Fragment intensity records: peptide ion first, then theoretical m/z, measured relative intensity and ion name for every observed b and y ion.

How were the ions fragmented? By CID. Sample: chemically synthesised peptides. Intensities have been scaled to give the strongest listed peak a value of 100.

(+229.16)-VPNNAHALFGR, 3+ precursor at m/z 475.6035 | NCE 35
(175.1190, 3%) [y(1)]
(232.1404, 2%) [y(2)]
(329.2386, 24%) [b(1)]
(350.6981, 52%) [y(6)²⁺]
(379.2088, 17%) [y(3)]
(386.2166, 4%) [y(7)²⁺]
(426.2914, 4%) [b(2)]
(431.7403, 73%) [b(6)²⁺]
(443.2381, 4%) [y(8)²⁺]
(467.2588, 14%) [b(7)²⁺]
(492.2929, 50%) [y(4)]
(523.8008, 7%) [b(8)²⁺]
(540.3343, 23%) [b(3)]
(548.7859, 9%) [y(10)²⁺]
(563.3300, 100%) [y(5)]
(597.3351, 4%) [b(9)²⁺]
(625.8458, 2%) [b(10)²⁺]
(654.3773, 27%) [b(4)]
(700.3889, 49%) [y(6)]
(725.4144, 66%) [b(5)]
(771.4260, 3%) [y(7)]

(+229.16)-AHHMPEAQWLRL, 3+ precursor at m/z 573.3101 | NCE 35
(288.2030, 79%) [y(2)]
(301.2073, 7%) [b(1)]
(353.6865, 65%) [b(4)²⁺]
(358.2161, 1%) [y(5)²⁺]
(401.2871, 4%) [y(3)]
(402.2128, 2%) [b(5)²⁺]
(438.2662, 67%) [b(2)]
(466.7341, 4%) [b(6)²⁺]
(502.2527, 3%) [b(7)²⁺]
(506.7823, 100%) [y(8)²⁺]
(566.2820, 2%) [b(8)²⁺]
(575.3251, 4%) [b(3)]
(587.3664, 10%) [y(4)]
(640.8320, 12%) [y(10)²⁺]
(659.3217, 3%) [b(9)²⁺]
(706.3656, 74%) [b(4)]
(715.4250, 10%) [y(5)]
(786.4621, 18%) [y(6)]
(915.5047, 7%) [y(7)]
(1012.5574, 96%) [y(8)]
(1143.5979, 3%) [y(9)]

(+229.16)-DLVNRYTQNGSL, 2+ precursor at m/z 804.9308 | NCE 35
(345.1971, 29%) [b(1)]
(458.2812, 12%) [b(2)]
(518.2569, 1%) [y(5)]
(546.3060, 3%) [b(7)²⁺]
(557.3496, 15%) [b(3)]
(576.2938, 2%) [y(10)²⁺]
(610.3353, 11%) [b(8)²⁺]
(619.3046, 6%) [y(6)]
(632.8359, 2%) [y(11)²⁺]
(667.3568, 37%) [b(9)²⁺]
(671.3926, 10%) [b(4)]
(695.8674, 42%) [b(10)²⁺]
(739.3835, 100%) [b(11)²⁺]
(782.3679, 30%) [y(7)]
(827.4937, 8%) [b(5)]
(938.4690, 4%) [y(8)]
(990.5570, 6%) [b(6)]
(1052.5120, 18%) [y(9)]
(1091.6046, 6%) [b(7)]
(1151.5803, 15%) [y(10)]
(1219.6632, 7%) [b(8)]
(1264.6644, 30%) [y(11)]
(1390.7277, 1%) [b(10)]

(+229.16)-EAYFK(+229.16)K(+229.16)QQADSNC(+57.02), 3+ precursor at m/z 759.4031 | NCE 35
(359.2128, 33%) [b(1)]
(430.2499, 17%) [b(2)]
(549.3234, 33%) [b(5)²⁺]
(593.3132, 17%) [b(3)]
(694.2461, 83%) [y(6)]
(727.9524, 67%) [b(6)²⁺]
(740.3817, 17%) [b(4)]
(791.9816, 67%) [b(7)²⁺]
(842.4481, 33%) [y(10)²⁺]
(856.0109, 50%) [b(8)²⁺]
(891.5295, 17%) [b(9)²⁺]
(923.9797, 50%) [y(11)²⁺]
(949.0430, 67%) [b(10)²⁺]
(959.4983, 83%) [y(12)²⁺]
(992.5590, 33%) [b(11)²⁺]
(1049.5804, 100%) [b(12)²⁺]

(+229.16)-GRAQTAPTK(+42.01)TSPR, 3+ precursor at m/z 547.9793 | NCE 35
(175.1190, 4%) [y(1)]
(222.1500, 7%) [b(2)²⁺]
(230.6293, 4%) [y(4)²⁺]
(257.6686, 2%) [b(3)²⁺]
(272.1717, 7%) [y(2)]
(287.1917, 2%) [b(1)]
(315.6821, 1%) [y(5)²⁺]
(321.6979, 7%) [b(4)²⁺]
(359.2037, 10%) [y(3)]
(366.2060, 2%) [y(6)²⁺]
(372.2217, 13%) [b(5)²⁺]
(407.7403, 27%) [b(6)²⁺]
(414.7323, 22%) [y(7)²⁺]
(443.2928, 4%) [b(2)]
(450.2509, 5%) [y(8)²⁺]
(456.2667, 7%) [b(7)²⁺]
(460.2514, 19%) [y(4)]
(500.7747, 3%) [y(9)²⁺]
(506.7905, 19%) [b(8)²⁺]
(514.3299, 8%) [b(3)]
(591.8433, 23%) [b(9)²⁺]
(630.3569, 16%) [y(5)]
(642.3885, 36%) [b(4)]
(678.3731, 7%) [y(12)²⁺]
(685.8831, 52%) [b(11)²⁺]
(731.4046, 17%) [y(6)]
(734.4095, 13%) [b(12)²⁺]
(743.4362, 100%) [b(5)]
(814.4733, 12%) [b(6)]
(828.4574, 80%) [y(7)]
(899.4945, 15%) [y(8)]
(1000.5422, 5%) [y(9)]
(1012.5737, 3%) [b(8)]

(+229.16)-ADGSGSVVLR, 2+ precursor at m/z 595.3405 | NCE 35
(175.1190, 7%) [y(1)]
(288.2030, 2%) [y(2)]
(301.2073, 10%) [b(1)]
(387.2714, 2%) [y(3)]
(387.7271, 2%) [y(8)²⁺]
(416.2343, 80%) [b(2)]
(473.2557, 9%) [b(3)]
(486.3398, 10%) [y(4)]
(560.2878, 6%) [b(4)]
(573.3719, 8%) [y(5)]
(617.3092, 6%) [b(5)]
(630.3933, 5%) [y(6)]
(704.3412, 19%) [b(6)]
(717.4254, 5%) [y(7)]
(774.4468, 100%) [y(8)]
(803.4097, 40%) [b(7)]
(889.4738, 22%) [y(9)]
(902.4781, 51%) [b(8)]
(1015.5621, 29%) [b(9)]

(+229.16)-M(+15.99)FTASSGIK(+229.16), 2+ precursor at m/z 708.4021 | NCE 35
(360.7263, 3%) [y(5)²⁺]
(376.2757, 80%) [y(1)]
(377.2056, 38%) [b(1)]
(489.3598, 15%) [y(2)]
(524.2740, 19%) [b(2)]
(546.3813, 45%) [y(3)]
(625.3217, 22%) [b(3)]
(633.4133, 46%) [y(4)]
(696.3588, 24%) [b(4)]
(720.4453, 65%) [y(5)]
(783.3909, 19%) [b(5)]
(791.4824, 73%) [y(6)]
(870.4229, 12%) [b(6)]
(892.5301, 57%) [y(7)]
(927.4443, 16%) [b(7)]
(1039.5985, 100%) [y(8)]
(1040.5284, 59%) [b(8)]

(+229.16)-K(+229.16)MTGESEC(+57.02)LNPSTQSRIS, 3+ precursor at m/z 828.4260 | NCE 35
(359.7379, 2%) [b(2)²⁺]
(410.2618, 1%) [b(3)²⁺]
(438.2327, 3%) [y(8)²⁺]
(462.2671, 4%) [y(4)]
(503.2938, 12%) [b(5)²⁺]
(546.8098, 6%) [b(6)²⁺]
(587.4281, 3%) [b(1)]
(590.3256, 4%) [y(5)]
(611.3311, 13%) [b(7)²⁺]
(631.8115, 2%) [y(11)²⁺]
(691.3734, 50%) [y(6)]
(718.4686, 2%) [b(2)]
(739.8488, 4%) [y(13)²⁺]
(747.8885, 30%) [b(9)²⁺]
(778.4053, 11%) [y(7)]
(804.9099, 100%) [b(10)²⁺]
(853.4363, 2%) [b(11)²⁺]
(875.4581, 64%) [y(8)]
(876.5377, 21%) [b(4)]
(896.9523, 4%) [b(12)²⁺]
(947.4762, 1%) [b(13)²⁺]
(989.5010, 24%) [y(9)]
(1005.5803, 5%) [b(5)]
(1011.5054, 2%) [b(14)²⁺]
(1092.6123, 2%) [b(6)]
(1102.5851, 7%) [y(10)]
(1133.0720, 2%) [b(16)²⁺]
(1221.6549, 5%) [b(7)]
(1262.6157, 5%) [y(11)]
(1381.6855, 1%) [b(8)]
(1391.6583, 1%) [y(12)]
(1478.6904, 3%) [y(13)]
(1494.7697, 2%) [b(9)]
(1608.8126, 4%) [b(10)]

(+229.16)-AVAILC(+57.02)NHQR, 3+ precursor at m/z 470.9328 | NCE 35
(175.1190, 7%) [y(1)]
(220.6219, 5%) [y(3)²⁺]
(277.6433, 4%) [y(4)²⁺]
(301.2073, 7%) [b(1)]
(303.1775, 28%) [y(2)]
(357.6587, 24%) [y(5)²⁺]
(400.2757, 47%) [b(2)]
(414.2007, 42%) [y(6)²⁺]
(440.2365, 22%) [y(3)]
(506.2613, 3%) [y(8)²⁺]
(554.2794, 51%) [y(4)]
(555.7955, 23%) [y(9)²⁺]
(584.3969, 100%) [b(4)]
(618.8397, 24%) [b(9)²⁺]
(697.4810, 48%) [b(5)]
(714.3100, 60%) [y(5)]
(827.3941, 16%) [y(6)]
(857.5116, 4%) [b(6)]
(971.5546, 4%) [b(7)]

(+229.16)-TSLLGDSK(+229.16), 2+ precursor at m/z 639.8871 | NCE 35
(331.2179, 8%) [b(1)]
(374.7238, 2%) [y(5)²⁺]
(376.2757, 11%) [y(1)]
(418.2499, 10%) [b(2)]
(463.3078, 100%) [y(2)]
(474.7818, 1%) [y(7)²⁺]
(531.3340, 25%) [b(3)]
(578.3347, 6%) [y(3)]
(644.4180, 5%) [b(4)]
(701.4395, 4%) [b(5)]
(748.4402, 19%) [y(5)]
(816.4664, 73%) [b(6)]
(861.5243, 6%) [y(6)]
(903.4985, 6%) [b(7)]
(948.5563, 13%) [y(7)]

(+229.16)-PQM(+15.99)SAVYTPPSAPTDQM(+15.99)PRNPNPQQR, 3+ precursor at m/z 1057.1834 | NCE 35
(691.3413, 100%) [y(11)²⁺]
(739.3846, 12%) [y(6)]
(859.4545, 12%) [b(6)]
(1022.5178, 12%) [b(7)]
(1023.9923, 25%) [y(18)²⁺]
(1123.5656, 38%) [b(8)]
(1156.0479, 12%) [y(20)²⁺]
(1241.1006, 12%) [y(22)²⁺]
(1475.7402, 25%) [b(12)]
(1788.8676, 38%) [b(15)]

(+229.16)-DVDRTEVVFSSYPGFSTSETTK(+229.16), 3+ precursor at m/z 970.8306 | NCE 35
(376.2757, 56%) [y(1)]
(473.2456, 11%) [b(6)²⁺]
(559.2925, 11%) [b(3)]
(578.3711, 22%) [y(3)]
(642.3376, 22%) [y(10)²⁺]
(645.8482, 22%) [b(9)²⁺]
(689.3642, 11%) [b(10)²⁺]
(723.8693, 22%) [y(11)²⁺]
(732.8802, 22%) [b(11)²⁺]
(794.4457, 22%) [y(5)]
(814.4119, 44%) [b(12)²⁺]
(891.4490, 33%) [b(14)²⁺]
(895.4934, 22%) [y(6)]
(933.9698, 22%) [y(15)²⁺]
(945.4839, 11%) [b(6)]
(982.5255, 22%) [y(7)]
(983.5040, 11%) [y(16)²⁺]
(1008.4992, 11%) [b(16)²⁺]
(1059.0231, 22%) [b(17)²⁺]
(1102.5391, 11%) [b(18)²⁺]
(1129.5939, 11%) [y(8)]
(1167.0604, 11%) [b(19)²⁺]
(1176.5997, 22%) [y(19)²⁺]
(1186.6154, 11%) [y(9)]
(1217.5842, 11%) [b(20)²⁺]
(1268.1080, 22%) [b(21)²⁺]
(1283.6681, 100%) [y(10)]
(1290.6891, 11%) [b(9)]
(1377.7212, 100%) [b(10)]
(1627.8165, 22%) [b(12)]

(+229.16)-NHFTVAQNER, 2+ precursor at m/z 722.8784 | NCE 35
(304.1616, 5%) [y(2)]
(309.1537, 3%) [y(5)²⁺]
(344.2131, 73%) [b(1)]
(358.6879, 7%) [y(6)²⁺]
(409.2118, 4%) [y(7)²⁺]
(414.7319, 11%) [b(5)²⁺]
(418.2045, 9%) [y(3)]
(450.2505, 7%) [b(6)²⁺]
(481.2720, 63%) [b(2)]
(482.7460, 19%) [y(8)²⁺]
(514.2798, 20%) [b(7)²⁺]
(546.2631, 12%) [y(4)]
(551.2755, 6%) [y(9)²⁺]
(571.3012, 17%) [b(8)²⁺]
(617.3002, 59%) [y(5)]
(628.3405, 51%) [b(3)]
(635.8225, 51%) [b(9)²⁺]
(716.3686, 19%) [y(6)]
(729.3881, 24%) [b(4)]
(817.4163, 100%) [y(7)]
(828.4565, 51%) [b(5)]
(899.4937, 54%) [b(6)]
(964.4847, 100%) [y(8)]
(1027.5522, 30%) [b(7)]
(1101.5436, 85%) [y(9)]
(1141.5952, 12%) [b(8)]
(1270.6378, 54%) [b(9)]

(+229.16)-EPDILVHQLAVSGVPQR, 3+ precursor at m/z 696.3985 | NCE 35
(359.2128, 7%) [b(1)]
(400.2303, 45%) [y(3)]
(456.2656, 1%) [b(2)]
(463.7745, 2%) [y(9)²⁺]
(499.2987, 8%) [y(4)]
(517.2976, 32%) [b(7)²⁺]
(556.3202, 34%) [y(5)]
(571.2925, 33%) [b(3)]
(581.3269, 77%) [b(8)²⁺]
(596.3333, 24%) [y(11)²⁺]
(637.8690, 93%) [b(9)²⁺]
(643.3522, 64%) [y(6)]
(645.8675, 10%) [y(12)²⁺]
(673.3875, 100%) [b(10)²⁺]
(684.3766, 17%) [b(4)]
(702.4095, 2%) [y(13)²⁺]
(722.9217, 53%) [b(11)²⁺]
(742.4206, 41%) [y(7)]
(758.9515, 16%) [y(14)²⁺]
(766.4377, 27%) [b(12)²⁺]
(794.9484, 11%) [b(13)²⁺]
(797.4606, 21%) [b(5)]
(813.4577, 58%) [y(8)]
(816.4650, 3%) [y(15)²⁺]
(844.4827, 55%) [b(14)²⁺]
(864.9914, 4%) [y(16)²⁺]
(893.0090, 2%) [b(15)²⁺]
(896.5291, 52%) [b(6)]
(926.5418, 40%) [y(9)]
(957.0383, 6%) [b(16)²⁺]
(1033.5880, 6%) [b(7)]
(1054.6003, 20%) [y(10)]
(1161.6465, 2%) [b(8)]
(1191.6593, 5%) [y(11)]